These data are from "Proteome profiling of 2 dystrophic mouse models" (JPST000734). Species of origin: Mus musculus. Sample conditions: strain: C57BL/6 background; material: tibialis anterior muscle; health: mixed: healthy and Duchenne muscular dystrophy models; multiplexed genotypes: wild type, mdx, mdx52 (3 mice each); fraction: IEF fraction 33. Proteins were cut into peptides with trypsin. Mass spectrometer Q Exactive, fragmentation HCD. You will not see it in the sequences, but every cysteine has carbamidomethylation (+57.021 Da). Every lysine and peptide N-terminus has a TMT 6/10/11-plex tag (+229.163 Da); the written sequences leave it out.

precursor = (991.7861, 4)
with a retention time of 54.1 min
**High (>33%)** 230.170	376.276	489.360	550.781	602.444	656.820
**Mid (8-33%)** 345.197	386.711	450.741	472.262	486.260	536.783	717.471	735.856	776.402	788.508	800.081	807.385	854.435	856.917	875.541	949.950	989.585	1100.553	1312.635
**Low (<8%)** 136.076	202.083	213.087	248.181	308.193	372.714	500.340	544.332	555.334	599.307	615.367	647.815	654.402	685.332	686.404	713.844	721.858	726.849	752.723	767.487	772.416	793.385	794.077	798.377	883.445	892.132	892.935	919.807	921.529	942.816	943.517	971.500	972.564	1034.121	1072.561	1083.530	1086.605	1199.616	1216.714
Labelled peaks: 376.276 y1 +K; 489.360 y2 +L; 602.444 y3 +L; 717.471 y4 +D; 788.508 y5 +A; 875.541 y6 +S; 989.585 y7 +N; 772.416 b4; 386.711 b4++; 450.741 b5++ +Q; 486.260 b6++ +A; 1100.553 b7 +E; 550.781 b7++; 599.307 b8++ +P; 1312.635 b9 +D; 656.820 b9++; 685.332 b10++ +G; 735.856 b11++ +T; 807.385 b12++ +E(me); 856.917 b13++ +V; 949.950 b15++ +AD; 752.723 b16+++ +K; 776.402 b17+++ +A; 1199.616 b18++ +A; 800.081 b18+++; 854.435 b19+++ +Y; 892.132 b20+++ +L; 972.564 y7-NH3; 883.445 b5-NH3; 1083.530 b7-NH3; 647.815 b9-H2O++; 726.849 b11-H2O++; 798.377 b12-H2O++; 1072.561 a7; 202.083 int NS; 213.087 int PD; 500.340 int KAA; 544.332 int ADK; 615.367 int ADKA; 136.076 imm Y; 230.170 whole tag
ID: QREEQAEPDGTE(me)VADKAAYLTSLNSADLLK
Chance of being right: 90%
Other possibilities: nothing close
Matched intensity: 84%; From protein: Myosin-4 (Myh4, Q5SX39); Protein positions: 371-400; Stretches of unproven order: Q1-E4, A14-D15, T21-L23